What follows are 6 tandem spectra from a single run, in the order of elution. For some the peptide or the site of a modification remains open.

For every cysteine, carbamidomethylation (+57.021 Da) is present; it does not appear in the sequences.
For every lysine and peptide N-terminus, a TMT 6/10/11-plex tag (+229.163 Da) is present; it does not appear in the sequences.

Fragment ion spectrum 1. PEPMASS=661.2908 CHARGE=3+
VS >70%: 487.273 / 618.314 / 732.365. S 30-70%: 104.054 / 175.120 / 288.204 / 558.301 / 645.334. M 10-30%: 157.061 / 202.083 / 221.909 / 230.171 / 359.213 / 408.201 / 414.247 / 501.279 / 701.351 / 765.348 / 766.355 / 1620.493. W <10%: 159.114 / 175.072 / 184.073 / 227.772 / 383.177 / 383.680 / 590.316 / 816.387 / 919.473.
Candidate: EQMM[+15.9949]NSSVSSGSGS[+79.9663]LR, probability 85%; EQMM[+15.9949]NSSVSSGS[+79.9663]GSLR, probability 15%
Too few site-determining ions to place the modification firmly.
Theoretical neutral mass: 1980.8485 Da | Precursor mass error: +1.0 ppm | Intensity explained: 84% | Organism: Mus musculus | Observed mass: 1980.851 Da
Fragment matches for the first candidate: {"Imm-M": 104.05, "internal SS-H2O": 157.06, "internal SS": 175.07, "y1": 175.12, "internal NS-H2O": 184.07, "internal NS": 202.08, "tag ion": 230.17, "y2": 288.20, "b1": 359.21, "y4-H3PO4": 414.25, "b2": 487.27, "y5-H3PO4": 501.28, "y6-H3PO4": 558.30, "a3": 590.32, "b3": 618.31, "y7-H3PO4": 645.33, "b4-CH4SO": 701.35, "y8-H3PO4": 732.37, "b4": 765.35}

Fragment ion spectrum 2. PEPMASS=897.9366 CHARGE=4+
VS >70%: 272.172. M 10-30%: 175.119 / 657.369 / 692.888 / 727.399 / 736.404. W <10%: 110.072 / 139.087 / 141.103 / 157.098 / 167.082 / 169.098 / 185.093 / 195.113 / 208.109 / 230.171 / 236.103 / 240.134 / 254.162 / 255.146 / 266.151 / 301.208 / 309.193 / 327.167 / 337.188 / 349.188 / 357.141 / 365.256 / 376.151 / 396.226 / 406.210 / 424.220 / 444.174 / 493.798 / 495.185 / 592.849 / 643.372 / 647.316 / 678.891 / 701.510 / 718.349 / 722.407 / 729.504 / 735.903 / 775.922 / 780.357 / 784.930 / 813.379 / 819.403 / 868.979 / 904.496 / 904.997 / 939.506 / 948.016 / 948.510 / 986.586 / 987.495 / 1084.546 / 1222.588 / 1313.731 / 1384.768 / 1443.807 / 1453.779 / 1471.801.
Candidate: AAKPCPTEASPPAASPSGDSS[+79.9663]PPATAPYDPR, probability 55%; AAKPCPTEASPPAASPSGDS[+79.9663]SPPATAPYDPR, probability 15%; AAKPCPTEASPPAASPS[+79.9663]GDSSPPATAPYDPR, probability 15%; AAKPCPTEASPPAAS[+79.9663]PSGDSSPPATAPYDPR, probability 10%
Too few site-determining ions to place the modification firmly.
Organism: Mus musculus | Observed mass: 3587.717 Da
Fragment matches for the first candidate: {"internal PA-CO": 141.10, "internal SP-CO": 157.10, "internal SP-H2O": 167.08, "internal PA": 169.10, "y1": 175.12, "internal SP": 185.09, "internal PP": 195.11, "tag ion": 230.17, "internal PAA": 240.13, "y2-H2O": 254.16, "y2-NH3": 255.15, "internal PPA": 266.15, "y2": 272.17, "b1": 301.21, "internal PAAS": 327.17, "internal PPAA": 337.19, "internal PSGD": 357.14, "b3^2+": 365.26, "internal PYD": 376.15, "internal PPAAS": 424.22, "internal PSGDS": 444.17, "b5^2+": 493.80, "b7^2+": 592.85, "y5": 647.32, "b8^2+": 657.37, "b9^2+": 692.89, "a3": 701.51, "y6": 718.35, "b10-H2O^2+": 727.40, "b3": 729.50, "b10^2+": 736.40, "b11-H2O^2+": 775.92, "b11^2+": 784.93, "y7": 819.40, "b13^2+": 868.98, "b14^2+": 904.50, "b14^2+ 13C": 905.00, "b15-NH3^2+": 939.51, "b15^2+": 948.02, "b15^2+ 13C": 948.51, "b5": 986.59, "y9": 987.50, "y10": 1084.55, "b8": 1313.73, "b9": 1384.77, "a10": 1443.81, "b10-H2O": 1453.78, "b10": 1471.80}

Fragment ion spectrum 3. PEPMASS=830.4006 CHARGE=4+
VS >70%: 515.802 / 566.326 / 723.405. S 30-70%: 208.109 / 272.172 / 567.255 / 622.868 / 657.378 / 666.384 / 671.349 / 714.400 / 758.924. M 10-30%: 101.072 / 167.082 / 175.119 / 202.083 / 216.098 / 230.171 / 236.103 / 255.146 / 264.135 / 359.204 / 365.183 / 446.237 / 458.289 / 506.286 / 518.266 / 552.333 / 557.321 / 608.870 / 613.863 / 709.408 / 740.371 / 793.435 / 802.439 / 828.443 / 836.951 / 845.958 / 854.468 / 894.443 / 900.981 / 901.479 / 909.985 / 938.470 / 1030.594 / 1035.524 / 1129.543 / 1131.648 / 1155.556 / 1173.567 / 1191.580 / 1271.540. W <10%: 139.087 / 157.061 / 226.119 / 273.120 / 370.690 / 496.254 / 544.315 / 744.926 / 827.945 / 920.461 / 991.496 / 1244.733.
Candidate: KQAEDTISNASSQLSS[+79.9663]PPTS[+79.9663]PQSSPR, probability 80%; KQAEDTISNASSQLS[+79.9663]SPPTS[+79.9663]PQSSPR, probability 15%
Too few site-determining ions to place the modification firmly.
Organism: Mus musculus | Observed mass: 3317.573 Da
Fragment matches for the first candidate: {"Imm-Q": 101.07, "y1": 175.12, "internal SN": 202.08, "internal SQ": 216.10, "internal PQ": 226.12, "tag ion": 230.17, "y2-NH3": 255.15, "y2": 272.17, "internal SNA": 273.12, "y3": 359.20, "y7-H3PO4^2+": 370.69, "y4": 446.24, "b4^2+": 458.29, "b5^2+": 515.80, "y10-H3PO4^2+": 518.27, "b6-H2O^2+": 557.32, "b6^2+": 566.33, "y10^2+": 567.26, "b7-H2O^2+": 613.86, "b7^2+": 622.87, "b8-H2O^2+": 657.38, "b8^2+": 666.38, "y6": 671.35, "b9-H2O^2+": 714.40, "b9^2+": 723.41, "y7-H3PO4": 740.37, "b10^2+": 758.92, "b11-H2O^2+": 793.44, "b11^2+": 802.44, "b12-H2O^2+": 836.95, "b12^2+": 845.96, "b13-H2O^2+": 900.98, "b13-NH3^2+": 901.48, "b13^2+": 909.99, "y9-H3PO4": 938.47, "b5": 1030.59, "y10-H3PO4": 1035.52, "b6": 1131.65, "b7": 1244.73}

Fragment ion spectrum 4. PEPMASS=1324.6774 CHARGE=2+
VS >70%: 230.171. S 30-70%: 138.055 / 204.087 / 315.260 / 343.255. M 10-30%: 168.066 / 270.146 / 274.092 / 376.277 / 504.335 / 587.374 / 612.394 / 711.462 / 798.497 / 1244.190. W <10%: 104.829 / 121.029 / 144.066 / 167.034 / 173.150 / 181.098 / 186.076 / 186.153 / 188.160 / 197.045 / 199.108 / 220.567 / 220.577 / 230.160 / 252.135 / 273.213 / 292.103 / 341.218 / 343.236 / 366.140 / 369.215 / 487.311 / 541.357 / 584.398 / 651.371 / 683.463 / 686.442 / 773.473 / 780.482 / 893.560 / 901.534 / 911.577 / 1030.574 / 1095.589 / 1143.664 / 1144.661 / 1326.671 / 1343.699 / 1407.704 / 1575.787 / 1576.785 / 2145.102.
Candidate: LPTAVSLYS[+79.9663]PTDEQSVM[+15.9949]QK, probability 95%
Theoretical neutral mass: 2647.3222 Da | Precursor mass error: +6.8 ppm | Intensity explained: 64% | Organism: Mus musculus | Observed mass: 2647.340 Da
Fragment matches: {"tag ion": 230.17, "internal PTA-H2O": 252.14, "internal PTA": 270.15, "a1": 315.26, "b1": 343.26, "internal PTAV": 369.22, "y1": 376.28, "y2-NH3": 487.31, "y2": 504.34, "b3": 541.36, "a4": 584.40, "y3-CH4SO": 587.37, "b4": 612.39, "y3": 651.37, "a5": 683.46, "y4-CH4SO": 686.44, "b5": 711.46, "y5-CH4SO": 773.47, "b6-H2O": 780.48, "b6": 798.50, "y6-CH4SO": 901.53, "b7": 911.58, "y7-CH4SO": 1030.57, "b9-H3PO4": 1143.66, "b9-H3PO4 13C": 1144.66, "y10-CH4SO": 1343.70, "y10": 1407.70}

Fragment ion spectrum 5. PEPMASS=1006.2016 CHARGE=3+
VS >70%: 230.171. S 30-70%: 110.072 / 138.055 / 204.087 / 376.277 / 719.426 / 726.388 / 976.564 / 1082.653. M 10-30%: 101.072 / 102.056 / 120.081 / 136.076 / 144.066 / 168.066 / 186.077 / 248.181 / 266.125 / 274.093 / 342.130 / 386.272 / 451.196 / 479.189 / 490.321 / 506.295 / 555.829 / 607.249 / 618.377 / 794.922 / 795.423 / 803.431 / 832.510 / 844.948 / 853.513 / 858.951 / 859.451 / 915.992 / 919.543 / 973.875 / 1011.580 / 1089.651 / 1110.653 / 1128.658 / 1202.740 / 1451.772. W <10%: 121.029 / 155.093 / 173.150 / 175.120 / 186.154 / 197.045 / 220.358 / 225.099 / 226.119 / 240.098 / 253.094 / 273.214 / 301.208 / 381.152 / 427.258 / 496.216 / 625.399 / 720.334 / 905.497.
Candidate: RGLS[+79.9663]LDSAVPEDHQLLGSLTQNK, probability 98%
Theoretical neutral mass: 3015.5796 Da | Precursor mass error: +1.1 ppm | Intensity explained: 66% | Organism: Mus musculus | Observed mass: 3015.583 Da
Fragment matches: {"Imm-Q": 101.07, "Imm-E": 102.06, "Imm-H": 110.07, "internal DH-CO": 225.10, "tag ion": 230.17, "internal DH": 253.09, "internal HQ": 266.13, "internal PED": 342.13, "y1": 376.28, "internal DHQ": 381.15, "b1": 386.27, "b6-H3PO4^2+": 427.26, "internal GLS[+79.9663]L": 451.20, "internal PEDH": 479.19, "y2": 490.32, "b8-H3PO4^2+": 506.30, "b9-H3PO4^2+": 555.83, "internal PEDHQ": 607.25, "y3": 618.38, "b4-H3PO4": 625.40, "y4": 719.43, "internal PEDHQL": 720.33, "b12-H3PO4^2+": 726.39, "b13-H3PO4^2+": 794.92, "b13-H3PO4^2+ 13C": 795.42, "y5": 832.51, "b6-H3PO4": 853.51, "b14-H3PO4^2+": 858.95, "b14-H3PO4^2+ 13C": 859.45, "y6": 919.54, "y7": 976.56, "b8-H3PO4": 1011.58, "y8": 1089.65, "b9-H3PO4": 1110.65, "y9": 1202.74, "b12-H3PO4": 1451.77}

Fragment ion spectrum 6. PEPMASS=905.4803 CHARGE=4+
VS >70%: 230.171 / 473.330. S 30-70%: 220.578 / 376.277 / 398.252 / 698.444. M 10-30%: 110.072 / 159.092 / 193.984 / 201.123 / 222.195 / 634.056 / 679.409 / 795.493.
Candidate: VATLAEGKEWSLESS[+79.9663]PAQNWTPPQPK, probability 30%; VATLAEGKEWSLESSPAQNWT[+79.9663]PPQPK, probability 15%; VATLAEGKEWSLES[+79.9663]SPAQNWTPPQPK, probability 5%; VATLAEGKEWS[+79.9663]LESSPAQNWTPPQPK, probability 5%
Too few site-determining ions to place the modification firmly.
Observed mass: 3617.892 Da
Fragment matches for the first candidate: {"Imm-W": 159.09, "internal SL": 201.12, "tag ion": 230.17, "y1": 376.28, "y5^2+": 398.25, "y2": 473.33, "b9^2+": 679.41, "y4": 698.44, "y5": 795.49}

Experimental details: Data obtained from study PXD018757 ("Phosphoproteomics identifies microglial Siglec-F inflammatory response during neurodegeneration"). Material from Mus musculus was analysed. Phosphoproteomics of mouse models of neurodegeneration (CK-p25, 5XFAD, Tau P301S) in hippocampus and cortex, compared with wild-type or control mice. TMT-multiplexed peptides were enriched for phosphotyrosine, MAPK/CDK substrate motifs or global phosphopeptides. Proteins were proteolysed with trypsin. Ions fragmented via HCD.